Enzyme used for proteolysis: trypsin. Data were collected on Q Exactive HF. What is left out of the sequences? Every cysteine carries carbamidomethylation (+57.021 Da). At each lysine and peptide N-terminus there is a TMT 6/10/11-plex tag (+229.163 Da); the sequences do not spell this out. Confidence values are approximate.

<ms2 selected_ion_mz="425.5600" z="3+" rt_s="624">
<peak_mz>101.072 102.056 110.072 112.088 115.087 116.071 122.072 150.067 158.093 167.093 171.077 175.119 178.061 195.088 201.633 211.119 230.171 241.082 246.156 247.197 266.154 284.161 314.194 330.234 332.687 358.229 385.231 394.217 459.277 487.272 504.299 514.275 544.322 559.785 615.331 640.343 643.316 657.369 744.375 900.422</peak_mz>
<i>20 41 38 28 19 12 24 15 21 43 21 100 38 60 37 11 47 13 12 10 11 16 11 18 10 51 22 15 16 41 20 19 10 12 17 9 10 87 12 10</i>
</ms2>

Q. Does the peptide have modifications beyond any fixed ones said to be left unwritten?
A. The answer is no.

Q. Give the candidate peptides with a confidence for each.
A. QEQEEARR, 0.99

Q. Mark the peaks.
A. 175.119 [y1] | 201.633 [y3^2] | 266.154 [y4^2] | 358.229 [b1] | 487.272 [b2] | 615.331 [b3] | 744.375 [b4] | 158.093 [y1-NH3] | 314.194 [y2-NH3] | 385.231 [y3-NH3] | 514.275 [y4-NH3] | 643.316 [y5-NH3] | 900.422 [y7-NH3] | 330.234 [a1] | 459.277 [a2] | 101.072 [imm Q] | 102.056 [imm E] | 112.088 [imm R-NH3] | 230.171 [intact tag]

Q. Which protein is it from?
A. Src substrate cortactin (Cttn, Q60598), residues 382 to 389.